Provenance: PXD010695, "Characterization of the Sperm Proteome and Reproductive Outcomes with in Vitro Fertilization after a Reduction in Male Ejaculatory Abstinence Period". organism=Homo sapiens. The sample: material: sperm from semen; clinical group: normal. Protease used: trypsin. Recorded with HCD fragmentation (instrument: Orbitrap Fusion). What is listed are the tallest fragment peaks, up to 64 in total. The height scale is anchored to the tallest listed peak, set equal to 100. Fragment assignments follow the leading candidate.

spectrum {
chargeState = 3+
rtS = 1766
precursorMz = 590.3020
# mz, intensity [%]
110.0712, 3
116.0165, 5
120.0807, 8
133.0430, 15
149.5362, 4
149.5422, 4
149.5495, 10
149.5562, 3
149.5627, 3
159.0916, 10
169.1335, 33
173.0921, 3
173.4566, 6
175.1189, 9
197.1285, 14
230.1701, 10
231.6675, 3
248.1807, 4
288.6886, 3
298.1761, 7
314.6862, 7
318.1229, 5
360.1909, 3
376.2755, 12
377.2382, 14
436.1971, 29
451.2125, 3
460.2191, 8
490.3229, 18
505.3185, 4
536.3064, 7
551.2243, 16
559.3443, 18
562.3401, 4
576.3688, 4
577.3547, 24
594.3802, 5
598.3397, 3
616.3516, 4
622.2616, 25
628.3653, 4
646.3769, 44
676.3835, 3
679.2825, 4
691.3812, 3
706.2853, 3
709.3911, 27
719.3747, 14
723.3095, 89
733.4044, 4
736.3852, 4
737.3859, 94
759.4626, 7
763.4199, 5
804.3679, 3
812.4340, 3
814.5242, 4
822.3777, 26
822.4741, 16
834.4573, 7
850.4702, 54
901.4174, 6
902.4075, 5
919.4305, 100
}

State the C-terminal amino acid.
Arginine, written R.

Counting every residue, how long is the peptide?
13 residues long.

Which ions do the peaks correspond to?
175.1189 = y1 +R, 436.1971 = y3 +TC[Carbamidomethyl], 551.2243 = y4 +D, 622.2616 = y5 +A, 723.3095 = y6 +T, 822.3777 = y7 +V, 919.4305 = y8 +P, 460.2191 = y8^2, 377.2382 = b1 +[TMT6plex]-F, 490.3229 = b2 +L, 577.3547 = b3 +S, 737.3859 = b4 +C[Carbamidomethyl], 850.4702 = b5 +L, 318.1229 = y2-NH3, 706.2853 = y6-NH3, 804.3679 = y7-H2O, 901.4174 = y8-H2O, 902.4075 = y8-NH3, 451.2125 = y8-H2O^2, 559.3443 = b3-H2O, 719.3747 = b4-H2O, 709.3911 = a4, 822.4741 = a5, 169.1335 = internal PV-CO, 173.0921 = internal TA, 197.1285 = internal PV, 298.1761 = internal PVT, 120.0807 = imm(F), 133.0430 = imm(C(cam)), 230.1701 = intact tag

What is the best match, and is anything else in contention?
{"[TMT6plex]-FLSC[Carbamidomethyl]LPVTADTC[Carbamidomethyl]R": "confident, 99%"}

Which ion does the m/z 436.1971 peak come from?
m/z 436.1971 is labelled y3, which refers to the last 3 residues (TCR), charge 1+.

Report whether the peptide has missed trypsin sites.
None.

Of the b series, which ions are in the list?
b1, b2, b3, b4 and b5.

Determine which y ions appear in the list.
y1, y3, y4, y5, y6, y7 and y8.